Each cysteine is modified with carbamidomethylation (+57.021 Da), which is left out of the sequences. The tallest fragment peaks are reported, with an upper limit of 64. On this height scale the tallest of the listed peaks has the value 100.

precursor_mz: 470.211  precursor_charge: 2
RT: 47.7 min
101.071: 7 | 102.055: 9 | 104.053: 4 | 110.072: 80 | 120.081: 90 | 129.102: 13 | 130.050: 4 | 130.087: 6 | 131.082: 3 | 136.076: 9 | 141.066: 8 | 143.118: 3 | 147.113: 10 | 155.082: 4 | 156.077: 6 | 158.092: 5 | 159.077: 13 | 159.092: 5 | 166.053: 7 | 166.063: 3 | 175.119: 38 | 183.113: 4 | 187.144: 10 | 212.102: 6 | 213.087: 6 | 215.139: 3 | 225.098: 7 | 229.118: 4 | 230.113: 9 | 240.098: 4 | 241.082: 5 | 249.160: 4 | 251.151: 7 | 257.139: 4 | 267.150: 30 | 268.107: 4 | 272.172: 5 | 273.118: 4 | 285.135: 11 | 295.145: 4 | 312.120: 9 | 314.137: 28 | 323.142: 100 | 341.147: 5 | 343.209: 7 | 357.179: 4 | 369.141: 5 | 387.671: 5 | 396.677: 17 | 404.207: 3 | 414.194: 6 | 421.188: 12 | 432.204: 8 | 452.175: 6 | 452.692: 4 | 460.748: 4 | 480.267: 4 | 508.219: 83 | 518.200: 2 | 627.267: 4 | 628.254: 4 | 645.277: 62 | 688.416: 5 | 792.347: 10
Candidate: FFHSMDR
Reliability: almost certain, 98%
Also possible: none
Modifications: none
Formula: C42H58N12O11S
Calculated mass: 938.4069 Da
Matched intensity: 72%
Cleavages seen: 5 of 6
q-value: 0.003
Identified fragments: imm. M (104.05), imm. H (110.07), imm. F (120.08), y1-NH3 (158.09), y1 (175.12), internal HS (225.10), internal FH-CO (257.14), a2 (267.15), y2-NH3 (273.12), internal FH (285.14), b2 (295.15), y5-H2O^2+ (314.14), y5^2+ (323.14), y6-H2O^2+ (387.67), y6^2+ (396.68), a3 (404.21), b3-H2O (414.19), y3 (421.19), b3 (432.20), y4 (508.22), y5-H2O (627.27), y5-NH3 (628.25), y5 (645.28), y6 (792.35)

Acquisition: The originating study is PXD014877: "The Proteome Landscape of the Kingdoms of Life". Conditions of this sample: organism: Gallus gallus; fraction: high-pH fraction 7. The proteins were cleaved with trypsin. Acquired on Q Exactive with HCD.